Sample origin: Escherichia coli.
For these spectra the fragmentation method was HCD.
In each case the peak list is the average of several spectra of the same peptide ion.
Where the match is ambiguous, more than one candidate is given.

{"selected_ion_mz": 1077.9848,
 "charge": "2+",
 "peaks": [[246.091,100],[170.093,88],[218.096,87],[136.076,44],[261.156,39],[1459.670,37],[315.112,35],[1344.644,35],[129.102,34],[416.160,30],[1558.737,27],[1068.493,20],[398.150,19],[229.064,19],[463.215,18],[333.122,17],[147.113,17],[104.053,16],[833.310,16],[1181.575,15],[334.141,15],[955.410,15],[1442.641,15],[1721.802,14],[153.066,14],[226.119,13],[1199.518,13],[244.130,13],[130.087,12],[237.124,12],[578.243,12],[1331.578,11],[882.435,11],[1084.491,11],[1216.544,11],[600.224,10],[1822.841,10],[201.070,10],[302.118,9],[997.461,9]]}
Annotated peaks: 147.113 y1, 261.156 y2, 600.224 y5, 955.410 y8, 1068.493 y9, 1181.575 y10, 1344.644 y11, 1459.670 y12, 1558.737 y13, 1721.802 y14, 1822.841 y15, 246.091 b2, 333.122 b3, 129.102 y1-H2O, 130.087 y1-NH3, 244.130 y2-NH3, 229.064 b2-NH3, 315.112 b3-H2O, 416.160 b4-H2O, 218.096 a2, 104.053 immonium M, 136.076 immonium Y
Best hit: NMSTYVDYIINQIDSDNK with a sodium ion in place of a proton (+21.982 Da); the site is not settled, 0.99
Source protein: Outer membrane porin F (ompF, P02931)
Protein's organism: Escherichia coli